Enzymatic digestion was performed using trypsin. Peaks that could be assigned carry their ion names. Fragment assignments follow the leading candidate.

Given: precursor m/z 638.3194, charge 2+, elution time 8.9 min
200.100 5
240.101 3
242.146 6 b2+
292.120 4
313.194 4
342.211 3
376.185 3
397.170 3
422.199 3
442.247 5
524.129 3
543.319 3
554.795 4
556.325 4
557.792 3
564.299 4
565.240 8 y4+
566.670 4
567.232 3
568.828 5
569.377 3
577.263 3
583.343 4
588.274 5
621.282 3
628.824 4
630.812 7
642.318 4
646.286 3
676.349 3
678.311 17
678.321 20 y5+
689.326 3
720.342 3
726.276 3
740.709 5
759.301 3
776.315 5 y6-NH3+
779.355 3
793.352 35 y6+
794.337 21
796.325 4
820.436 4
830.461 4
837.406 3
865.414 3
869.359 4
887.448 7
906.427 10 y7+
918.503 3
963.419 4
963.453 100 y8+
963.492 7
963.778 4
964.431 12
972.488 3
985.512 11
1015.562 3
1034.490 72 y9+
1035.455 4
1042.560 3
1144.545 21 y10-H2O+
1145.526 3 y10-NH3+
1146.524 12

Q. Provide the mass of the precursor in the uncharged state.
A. From (m/z − 1.00728) × 2 we get 1274.624 Da.

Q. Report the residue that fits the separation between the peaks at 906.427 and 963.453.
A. Measured gap 57.026 versus residue mass 57.021: a match to glycine (G).

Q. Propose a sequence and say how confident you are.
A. LQAGIDLC(cam)ETR (high)

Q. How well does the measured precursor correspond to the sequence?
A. Error -3.6 ppm vs. calculated m/z 638.3217.